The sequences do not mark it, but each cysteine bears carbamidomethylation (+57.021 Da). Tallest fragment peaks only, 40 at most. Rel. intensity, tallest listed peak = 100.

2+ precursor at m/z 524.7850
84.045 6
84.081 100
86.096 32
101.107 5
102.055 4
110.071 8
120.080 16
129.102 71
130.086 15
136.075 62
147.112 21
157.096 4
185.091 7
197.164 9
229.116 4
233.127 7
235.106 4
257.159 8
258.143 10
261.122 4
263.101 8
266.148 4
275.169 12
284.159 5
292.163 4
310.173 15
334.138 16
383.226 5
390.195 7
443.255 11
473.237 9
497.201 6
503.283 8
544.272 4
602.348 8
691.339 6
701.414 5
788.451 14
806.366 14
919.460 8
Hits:
1) YPSVVIDQK | firm
Error: -4.4 ppm
Share of listed intensity explained: 74%
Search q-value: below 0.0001
From protein: Uncharacterized protein (MEDL_39, A0A8S3PP26)
Location: 660-668
Observed mass: 1047.555 Da
Annotated peaks: 147.11 is y1 +K; 275.17 is y2 +Q; 390.20 is y3 +D; 503.28 is y4 +I; 602.35 is y5 +V; 701.41 is y6 +V; 788.45 is y7 +S; 443.26 is y8++ +P; 261.12 is b2 +YP; 129.10 is y1-H2O; 130.09 is y1-NH3; 257.16 is y2-H2O; 258.14 is y2-NH3; 233.13 is a2; 266.15 is internal PSV-H2O; 284.16 is internal PSV; 383.23 is internal PSVV; 84.05 is Imm-Q-NH3; 84.08 is Imm-K-NH3; 86.10 is Imm-L/I; 101.11 is Imm-K; 136.08 is Imm-Y

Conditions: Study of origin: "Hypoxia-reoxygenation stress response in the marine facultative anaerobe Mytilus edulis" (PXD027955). Sample from Mytilus edulis. Sample details: material: digestive gland mitochondria; extract: phosphoprotein enrichment; treatment: normoxic control. Protein digestion was performed with trypsin. Instrument: Q Exactive.